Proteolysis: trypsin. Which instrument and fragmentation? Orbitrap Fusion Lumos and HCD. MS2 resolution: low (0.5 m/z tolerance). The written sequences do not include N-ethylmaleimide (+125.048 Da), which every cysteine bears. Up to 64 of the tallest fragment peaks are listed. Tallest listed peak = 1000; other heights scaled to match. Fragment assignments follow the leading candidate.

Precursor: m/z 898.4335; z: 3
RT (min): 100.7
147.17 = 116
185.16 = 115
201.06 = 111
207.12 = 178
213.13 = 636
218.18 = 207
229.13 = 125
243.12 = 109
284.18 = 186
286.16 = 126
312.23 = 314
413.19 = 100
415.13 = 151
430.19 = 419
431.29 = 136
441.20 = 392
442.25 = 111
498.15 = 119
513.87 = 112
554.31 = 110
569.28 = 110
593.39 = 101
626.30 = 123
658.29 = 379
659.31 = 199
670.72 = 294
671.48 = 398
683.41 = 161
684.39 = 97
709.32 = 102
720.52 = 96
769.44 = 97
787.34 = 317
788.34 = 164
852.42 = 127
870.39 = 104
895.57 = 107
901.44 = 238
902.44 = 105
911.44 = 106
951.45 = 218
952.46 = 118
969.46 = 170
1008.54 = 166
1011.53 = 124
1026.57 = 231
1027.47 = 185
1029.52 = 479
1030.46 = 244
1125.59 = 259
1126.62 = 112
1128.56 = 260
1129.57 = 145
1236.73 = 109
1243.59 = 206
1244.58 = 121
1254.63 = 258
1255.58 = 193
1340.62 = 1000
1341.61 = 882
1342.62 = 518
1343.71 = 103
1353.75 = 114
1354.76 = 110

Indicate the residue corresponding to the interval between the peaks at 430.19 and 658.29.
The gap amounts to 228.10; the matching residue is cysteine (C) with N-ethylmaleimide at residue mass 228.06.

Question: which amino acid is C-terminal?
Lysine [K].

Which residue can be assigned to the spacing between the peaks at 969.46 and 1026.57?
The gap is 57.11, which matches glycine (G), residue mass 57.02.

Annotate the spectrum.
  147.17 y1
  218.18 y2
  430.19 y4
  658.29 y5
  787.34 y6
  1029.52 y8
  1128.56 y9
  1243.59 y10
  1340.62 y11
  720.52 y12 2+
  243.12 b2
  415.13 b4
  870.39 b9
  969.46 b10
  1026.57 b11
  1125.59 b12
  1254.63 b13
  1353.75 b14
  413.19 y4-NH3
  852.42 b9-H2O
  951.45 b10-H2O
  1008.54 b11-H2O
  554.31 b12-H2O 2+
  431.29 y4 iso1
  659.31 y5 iso1
  788.34 y6 iso1
  952.46 b10-H2O iso1
  1027.47 b11 iso1
  1030.46 y8 iso1
  1126.62 b12 iso1
  1129.57 y9 iso1
  1244.58 y10 iso1
  1255.58 b13 iso1
  1341.61 y11 iso1
  1354.76 b14 iso1

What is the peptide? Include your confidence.
  LEGDLTGPSVGVEVPDVELECPDAK, probability 99%

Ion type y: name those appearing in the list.
y1, y2, y4, y5, y6, y8, y9, y10, y11 and y12.

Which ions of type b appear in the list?
b2, b4, b9, b10, b11, b12, b13 and b14.